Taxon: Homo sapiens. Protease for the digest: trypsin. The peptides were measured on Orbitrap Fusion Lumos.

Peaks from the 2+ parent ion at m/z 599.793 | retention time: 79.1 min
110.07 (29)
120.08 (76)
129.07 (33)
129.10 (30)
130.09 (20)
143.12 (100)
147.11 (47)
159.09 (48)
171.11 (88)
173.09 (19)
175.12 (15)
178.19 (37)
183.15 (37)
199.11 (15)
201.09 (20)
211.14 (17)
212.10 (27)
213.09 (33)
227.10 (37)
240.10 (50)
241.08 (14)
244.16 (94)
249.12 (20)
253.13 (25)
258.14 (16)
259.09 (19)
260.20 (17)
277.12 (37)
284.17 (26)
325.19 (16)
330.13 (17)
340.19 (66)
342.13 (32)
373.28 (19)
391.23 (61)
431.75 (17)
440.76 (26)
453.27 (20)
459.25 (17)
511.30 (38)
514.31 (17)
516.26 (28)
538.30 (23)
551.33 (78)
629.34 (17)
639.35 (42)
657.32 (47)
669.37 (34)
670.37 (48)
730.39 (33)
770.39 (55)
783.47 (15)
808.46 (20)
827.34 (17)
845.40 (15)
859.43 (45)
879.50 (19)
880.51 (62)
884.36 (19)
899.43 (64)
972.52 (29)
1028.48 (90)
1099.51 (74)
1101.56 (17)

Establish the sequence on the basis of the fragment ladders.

Precursor: m/z 599.793; charge: 2+; neutral mass: 1197.571 Da.

Start at 19.018 (water plus a proton) and follow the y series from the C-terminus:
y1 147.11: +128.09 = K
y2 244.16: +97.05 = P
y3 391.23: +147.07 = F
y4 538.30: +147.07 = F
y5 639.35: +101.05 = T
y6 770.39: +131.04 = M
y7 899.43: +129.04 = E
y8 1028.48: +129.05 = E
y9 1099.51: +71.03 = A
Step from the final y ion to the whole peptide (MH+): 99.07 = V

Match: VAEEMTFFPK, calculated mass 1197.574 Da.

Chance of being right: 0.99
Identified fragments: 143.12 = a2+; 244.16 = y2+; 1028.48 = y8+; 171.11 = b2+; 120.08 = immonium F; 1099.51 = y9+; 899.43 = y7+; 391.23 = y3+; 770.39 = y6+; 147.11 = y1+; 639.35 = y5+; 129.10 = y1-H2O+; 538.30 = y4+; 130.09 = y1-NH3+; 330.13 = internal-AEE
Likely also present: EQLDPDELETITMHK/3 at m/z 600.29, with 284.17 = y2+; 516.26 = y4+; 629.34 = y5+; 730.39 = y6+; 827.34 = b7+; 859.43 = y7+; 972.52 = y8+; 1101.56 = y9+